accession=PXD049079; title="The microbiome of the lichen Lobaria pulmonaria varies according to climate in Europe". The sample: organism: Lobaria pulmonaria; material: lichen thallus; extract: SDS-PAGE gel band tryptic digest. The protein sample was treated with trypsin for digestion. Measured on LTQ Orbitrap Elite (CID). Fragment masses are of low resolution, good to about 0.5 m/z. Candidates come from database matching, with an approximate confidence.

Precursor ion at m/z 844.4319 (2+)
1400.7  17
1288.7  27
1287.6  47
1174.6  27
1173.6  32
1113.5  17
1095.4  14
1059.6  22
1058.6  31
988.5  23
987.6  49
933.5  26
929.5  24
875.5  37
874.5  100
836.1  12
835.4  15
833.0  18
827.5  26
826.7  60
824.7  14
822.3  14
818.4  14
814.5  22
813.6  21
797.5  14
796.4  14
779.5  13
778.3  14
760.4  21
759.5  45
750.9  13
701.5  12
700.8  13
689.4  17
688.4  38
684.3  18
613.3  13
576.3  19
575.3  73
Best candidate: TSVLNDALN(deam)AINNAEK - confident, 98%
Elemental formula: C70H118N20O28 | Monoisotopic mass: 1686.8424 Da | Bond coverage: 9 of 15 | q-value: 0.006
Matched peaks:
575.3  y5
576.3  y5+i
613.3  b6-17
684.3  b7-17
688.4  y6
689.4  y6+i
700.8  y13(2+)
701.5  b7
759.5  y7
760.4  y7+i
796.4  b8-18
797.5  b8-17
814.5  b8
835.4  precursor-18(2+)
874.5  y8
875.5  y8+i
929.5  b9
987.6  y9
988.5  y9+i
1058.6  y10
1059.6  y10+i
1173.6  y11
1174.6  y11+i
1287.6  y12
1288.7  y12+i
1400.7  y13